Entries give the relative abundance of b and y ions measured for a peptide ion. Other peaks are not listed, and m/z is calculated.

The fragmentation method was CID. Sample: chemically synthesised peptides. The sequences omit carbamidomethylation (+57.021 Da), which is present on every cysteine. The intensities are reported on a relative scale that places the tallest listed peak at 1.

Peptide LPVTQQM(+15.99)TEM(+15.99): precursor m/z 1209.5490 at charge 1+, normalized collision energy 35
m/z 1044.50 intensité 1.00 b9
m/z 667.38 intensité 0.35 b6
m/z 900.34 intensité 0.35 y7
m/z 814.41 intensité 0.27 b7
m/z 671.24 intensité 0.25 y5
m/z 915.46 intensité 0.23 b8
m/z 539.32 intensité 0.12 b5
m/z 1096.46 intensité 0.10 y9
m/z 799.30 intensité 0.08 y6
m/z 543.18 intensité 0.07 y4
m/z 999.41 intensité 0.06 y8
m/z 396.14 intensité 0.02 y3

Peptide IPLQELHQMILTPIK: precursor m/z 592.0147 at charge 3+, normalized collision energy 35
m/z 831.47 intensité 1.00 b7
m/z 782.45 intensité 0.65 y13²⁺
m/z 480.27 intensité 0.30 b8²⁺
m/z 725.91 intensité 0.26 y12²⁺
m/z 815.51 intensité 0.16 y7
m/z 684.47 intensité 0.14 y6
m/z 545.79 intensité 0.12 b9²⁺
m/z 571.38 intensité 0.12 y5
m/z 581.33 intensité 0.12 b5
m/z 458.30 intensité 0.09 y4
m/z 540.82 intensité 0.09 y9²⁺
m/z 661.88 intensité 0.09 y11²⁺
m/z 943.56 intensité 0.09 y8
m/z 357.25 intensité 0.07 y3
m/z 597.36 intensité 0.07 y10²⁺
m/z 211.14 intensité 0.05 b2
m/z 416.24 intensité 0.05 b7²⁺
m/z 602.33 intensité 0.05 b10²⁺
m/z 709.40 intensité 0.05 b12²⁺
m/z 757.92 intensité 0.05 b13²⁺
m/z 472.29 intensité 0.02 y8²⁺
m/z 814.47 intensité 0.02 b14²⁺

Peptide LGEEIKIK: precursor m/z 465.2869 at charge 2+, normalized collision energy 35
m/z 408.74 intensité 1.00 y7²⁺
m/z 816.48 intensité 0.81 y7
m/z 630.42 intensité 0.58 y5
m/z 501.38 intensité 0.47 y4
m/z 759.46 intensité 0.46 y6
m/z 783.46 intensité 0.39 b7
m/z 388.29 intensité 0.28 y3
m/z 429.20 intensité 0.25 b4
m/z 171.11 intensité 0.22 b2
m/z 380.23 intensité 0.21 y6²⁺
m/z 260.20 intensité 0.18 y2
m/z 300.16 intensité 0.14 b3
m/z 542.28 intensité 0.13 b5
m/z 670.38 intensité 0.12 b6
m/z 147.11 intensité 0.11 y1
m/z 315.71 intensité 0.09 y5²⁺
m/z 392.23 intensité 0.01 b7²⁺

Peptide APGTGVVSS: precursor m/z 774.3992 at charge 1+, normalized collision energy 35
m/z 582.32 intensité 1.00 b7
m/z 483.26 intensité 0.62 b6
m/z 669.36 intensité 0.30 b8
m/z 703.36 intensité 0.25 y8
m/z 606.31 intensité 0.16 y7
m/z 384.19 intensité 0.15 b5
m/z 327.17 intensité 0.09 b4
m/z 549.29 intensité 0.07 y6
m/z 292.15 intensité 0.02 y3

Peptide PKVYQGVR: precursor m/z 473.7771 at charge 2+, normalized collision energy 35
m/z 721.40 intensité 1.00 y6
m/z 622.33 intensité 0.60 y5
m/z 425.25 intensité 0.41 y7²⁺
m/z 226.15 intensité 0.32 b2
m/z 325.22 intensité 0.22 b3
m/z 459.27 intensité 0.16 y4
m/z 175.12 intensité 0.14 y1
m/z 331.21 intensité 0.12 y3
m/z 772.44 intensité 0.11 b7
m/z 488.29 intensité 0.05 b4
m/z 849.49 intensité 0.05 y7
m/z 386.72 intensité 0.03 b7²⁺
m/z 616.35 intensité 0.03 b5
m/z 274.19 intensité 0.02 y2
m/z 361.20 intensité 0.02 y6²⁺
m/z 673.37 intensité 0.02 b6

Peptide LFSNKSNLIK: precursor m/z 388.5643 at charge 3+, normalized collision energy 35
m/z 452.75 intensité 1.00 b8²⁺
m/z 525.80 intensité 0.30 y9²⁺
m/z 261.16 intensité 0.11 b2
m/z 408.75 intensité 0.01 y7²⁺

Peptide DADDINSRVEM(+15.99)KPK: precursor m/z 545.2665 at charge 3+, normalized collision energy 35
m/z 724.36 intensité 1.00 y12²⁺
m/z 666.85 intensité 0.27 y11²⁺
m/z 552.80 intensité 0.17 y9²⁺
m/z 609.34 intensité 0.16 y10²⁺
m/z 495.77 intensité 0.11 y8²⁺
m/z 187.07 intensité 0.06 b2
m/z 519.30 intensité 0.05 y4
m/z 530.21 intensité 0.05 b5
m/z 302.10 intensité 0.04 b3
m/z 417.13 intensité 0.03 b4
m/z 695.82 intensité 0.03 b12²⁺
m/z 744.34 intensité 0.03 b13²⁺
m/z 444.20 intensité 0.02 b8²⁺
m/z 452.26 intensité 0.02 y7²⁺
m/z 493.73 intensité 0.02 b9²⁺
m/z 631.77 intensité 0.02 b11²⁺
m/z 648.34 intensité 0.02 y5
m/z 747.41 intensité 0.02 y6
m/z 244.17 intensité 0.01 y2
m/z 558.25 intensité 0.01 b10²⁺
m/z 644.25 intensité 0.01 b6
m/z 759.88 intensité 0.01 y13²⁺

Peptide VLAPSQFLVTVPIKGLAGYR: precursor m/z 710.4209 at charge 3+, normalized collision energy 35
m/z 923.53 intensité 1.00 y17²⁺
m/z 959.05 intensité 0.87 y18²⁺
m/z 284.20 intensité 0.06 b3
m/z 213.16 intensité 0.04 b2
m/z 693.93 intensité 0.02 y13²⁺
m/z 767.46 intensité 0.02 y14²⁺
m/z 831.49 intensité 0.02 y15²⁺
m/z 875.01 intensité 0.02 y16²⁺
m/z 537.33 intensité 0.01 y10²⁺
m/z 587.85 intensité 0.01 y11²⁺
m/z 637.39 intensité 0.01 y12²⁺

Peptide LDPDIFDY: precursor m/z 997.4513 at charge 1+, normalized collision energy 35
m/z 769.34 intensité 1.00 y6
m/z 816.38 intensité 0.63 b7
m/z 701.35 intensité 0.57 b6
m/z 554.28 intensité 0.49 b5
m/z 441.20 intensité 0.07 b4
m/z 326.17 intensité 0.06 b3
m/z 557.26 intensité 0.03 y4
m/z 444.18 intensité 0.02 y3
m/z 884.37 intensité 0.01 y7

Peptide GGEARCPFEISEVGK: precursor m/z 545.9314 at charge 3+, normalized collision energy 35
m/z 438.20 intensité 1.00 b8²⁺
m/z 761.40 intensité 0.94 y7
m/z 502.72 intensité 0.93 b9²⁺
m/z 632.36 intensité 0.91 y6
m/z 503.27 intensité 0.74 y9²⁺
m/z 519.28 intensité 0.61 y5
m/z 696.85 intensité 0.59 y12²⁺
m/z 559.26 intensité 0.41 b10²⁺
m/z 661.33 intensité 0.17 y11²⁺
m/z 631.26 intensité 0.15 b6
m/z 716.83 intensité 0.14 b13²⁺
m/z 602.77 intensité 0.11 b11²⁺
m/z 316.68 intensité 0.09 y6²⁺
m/z 432.25 intensité 0.09 y4
m/z 471.23 intensité 0.08 b5
m/z 875.38 intensité 0.08 b8
m/z 364.66 intensité 0.07 b7²⁺
m/z 667.30 intensité 0.07 b12²⁺
m/z 1004.43 intensité 0.07 b9
m/z 244.09 intensité 0.06 b3
m/z 303.20 intensité 0.06 y3
m/z 583.28 intensité 0.06 y10²⁺
m/z 745.34 intensité 0.06 b14²⁺
m/z 1005.53 intensité 0.06 y9
m/z 204.13 intensité 0.05 y2
m/z 908.47 intensité 0.05 y8
m/z 381.21 intensité 0.04 y7²⁺
m/z 315.13 intensité 0.03 b4
m/z 454.74 intensité 0.03 y8²⁺

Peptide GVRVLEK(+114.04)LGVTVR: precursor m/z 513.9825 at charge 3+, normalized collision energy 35
m/z 531.32 intensité 1.00 y5
m/z 505.31 intensité 0.56 b8²⁺
m/z 654.39 intensité 0.29 b6
m/z 448.77 intensité 0.21 b7²⁺
m/z 474.30 intensité 0.19 y4
m/z 525.35 intensité 0.19 b5
m/z 644.41 intensité 0.17 y6
m/z 375.24 intensité 0.16 y3
m/z 583.36 intensité 0.14 b10²⁺
m/z 614.37 intensité 0.13 y10²⁺
m/z 443.78 intensité 0.12 y7²⁺
m/z 313.20 intensité 0.10 b3
m/z 533.82 intensité 0.10 b9²⁺
m/z 412.27 intensité 0.04 b4
m/z 633.88 intensité 0.04 b11²⁺
m/z 175.12 intensité 0.03 y1
m/z 274.19 intensité 0.02 y2
m/z 322.71 intensité 0.02 y6²⁺
m/z 564.84 intensité 0.02 y9²⁺
m/z 683.41 intensité 0.02 b12²⁺
m/z 692.43 intensité 0.02 y11²⁺
m/z 896.53 intensité 0.02 b7
m/z 157.10 intensité 0.01 b2
m/z 741.96 intensité 0.01 y12²⁺

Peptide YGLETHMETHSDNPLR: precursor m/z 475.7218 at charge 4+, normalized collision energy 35
m/z 579.61 intensité 1.00 y15³⁺
m/z 560.60 intensité 0.46 y14³⁺
m/z 522.90 intensité 0.09 y13³⁺
m/z 600.28 intensité 0.09 y10²⁺
m/z 479.89 intensité 0.06 y12³⁺
m/z 221.09 intensité 0.05 b2
m/z 499.30 intensité 0.04 y4
m/z 701.33 intensité 0.04 b6
m/z 385.26 intensité 0.03 y3
m/z 446.21 intensité 0.03 y11³⁺
m/z 463.22 intensité 0.03 b4
m/z 467.86 intensité 0.03 b12³⁺
m/z 719.33 intensité 0.03 y12²⁺
m/z 193.13 intensité 0.02 y3²⁺
m/z 351.17 intensité 0.02 b6²⁺
m/z 505.88 intensité 0.02 b13³⁺
m/z 614.33 intensité 0.02 y5
m/z 668.81 intensité 0.02 y11²⁺
m/z 783.85 intensité 0.02 y13²⁺
m/z 400.51 intensité 0.01 b10³⁺
m/z 419.71 intensité 0.01 y7²⁺
m/z 429.52 intensité 0.01 b11³⁺
m/z 534.76 intensité 0.01 y9²⁺